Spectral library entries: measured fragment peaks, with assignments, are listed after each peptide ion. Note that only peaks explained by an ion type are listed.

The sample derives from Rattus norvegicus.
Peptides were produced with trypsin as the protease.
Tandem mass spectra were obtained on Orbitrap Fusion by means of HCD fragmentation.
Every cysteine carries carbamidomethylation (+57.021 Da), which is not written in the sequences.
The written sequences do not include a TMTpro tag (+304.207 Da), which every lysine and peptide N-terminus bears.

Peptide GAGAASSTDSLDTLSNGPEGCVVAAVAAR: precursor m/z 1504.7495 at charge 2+
m/z=1987.986; rel=346; ion=y20 M+1,
m/z=1986.986; rel=179; ion=y20,
m/z=1786.875; rel=117; ion=y18,
m/z=1671.841; rel=379; ion=y17,
m/z=1570.791; rel=122; ion=y16,
m/z=1457.716; rel=366; ion=y15,
m/z=1371.685; rel=118; ion=y14 M+1,
m/z=1370.681; rel=103; ion=y14,
m/z=1338.652; rel=154; ion=b12 M+1,
m/z=1337.648; rel=120; ion=b12,
m/z=1256.640; rel=371; ion=y13,
m/z=1199.618; rel=91; ion=y12,
m/z=1109.535; rel=170; ion=b10,
m/z=1091.528; rel=87; ion=b10-H2O,
m/z=1022.509; rel=446; ion=b9,
m/z=973.525; rel=533; ion=y10,
m/z=788.424; rel=141; ion=b7-H2O,
m/z=719.399; rel=342; ion=b6,
m/z=701.388; rel=110; ion=b6-H2O,
m/z=657.404; rel=143; ion=y7,
m/z=632.369; rel=823; ion=b5,
m/z=604.373; rel=121; ion=a5,
m/z=561.332; rel=999; ion=b4,
m/z=558.337; rel=381; ion=y6,
m/z=533.336; rel=335; ion=a4,
m/z=490.295; rel=546; ion=b3,
m/z=487.298; rel=207; ion=y5,
m/z=433.273; rel=552; ion=b2,
m/z=416.262; rel=284; ion=y4,
m/z=405.277; rel=377; ion=a2,
m/z=362.235; rel=638; ion=b1,
m/z=341.217; rel=102; ion=internal VVAA,
m/z=317.193; rel=276; ion=y3,
m/z=305.214; rel=168; ion=intact tag,
m/z=300.167; rel=146; ion=y3-NH3,
m/z=242.150; rel=208; ion=internal VAA,
m/z=229.130; rel=113; ion=y2-NH3,
m/z=227.103; rel=133; ion=internal PE,
m/z=217.082; rel=106; ion=internal TD,
m/z=175.119; rel=509; ion=y1,
m/z=158.092; rel=174; ion=y1-NH3,
m/z=155.081; rel=82; ion=internal GP
P(correct): 99%